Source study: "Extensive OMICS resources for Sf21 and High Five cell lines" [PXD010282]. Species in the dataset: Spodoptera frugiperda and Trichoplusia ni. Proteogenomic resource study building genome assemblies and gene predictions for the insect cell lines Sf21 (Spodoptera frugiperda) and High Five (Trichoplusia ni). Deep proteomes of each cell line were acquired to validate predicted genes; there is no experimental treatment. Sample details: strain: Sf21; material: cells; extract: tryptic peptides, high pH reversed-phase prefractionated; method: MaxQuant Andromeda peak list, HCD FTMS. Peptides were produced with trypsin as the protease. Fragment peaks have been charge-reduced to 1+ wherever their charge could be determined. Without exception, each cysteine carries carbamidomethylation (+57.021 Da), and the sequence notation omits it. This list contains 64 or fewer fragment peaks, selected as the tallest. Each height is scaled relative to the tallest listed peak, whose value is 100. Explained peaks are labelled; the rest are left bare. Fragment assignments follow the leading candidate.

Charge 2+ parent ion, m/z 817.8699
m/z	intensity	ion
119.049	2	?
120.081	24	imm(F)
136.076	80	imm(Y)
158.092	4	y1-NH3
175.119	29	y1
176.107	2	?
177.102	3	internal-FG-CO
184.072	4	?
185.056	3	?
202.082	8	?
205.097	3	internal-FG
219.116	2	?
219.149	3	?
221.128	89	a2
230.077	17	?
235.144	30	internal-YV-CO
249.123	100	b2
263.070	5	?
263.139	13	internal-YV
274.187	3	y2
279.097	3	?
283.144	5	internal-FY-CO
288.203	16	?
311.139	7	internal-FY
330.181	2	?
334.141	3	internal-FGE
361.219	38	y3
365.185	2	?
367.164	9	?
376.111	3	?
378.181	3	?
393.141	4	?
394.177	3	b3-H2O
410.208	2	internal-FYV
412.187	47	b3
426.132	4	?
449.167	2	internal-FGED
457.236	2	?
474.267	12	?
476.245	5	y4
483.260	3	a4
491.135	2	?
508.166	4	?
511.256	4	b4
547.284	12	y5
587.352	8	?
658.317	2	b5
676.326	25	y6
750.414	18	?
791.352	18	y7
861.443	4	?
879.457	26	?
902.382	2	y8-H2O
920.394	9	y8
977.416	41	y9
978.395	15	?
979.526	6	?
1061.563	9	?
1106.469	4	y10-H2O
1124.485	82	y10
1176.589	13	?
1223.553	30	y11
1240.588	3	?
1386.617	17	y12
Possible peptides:
1. TFYVFGEDEADSVR | 99%
Modifications: none
Molecular formula: C73H103N17O26
Theoretical neutral mass: 1633.7260 Da
Error: -0.5 ppm
Bonds covered: 12 of 13
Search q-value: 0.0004
Measured neutral mass: 1633.725 Da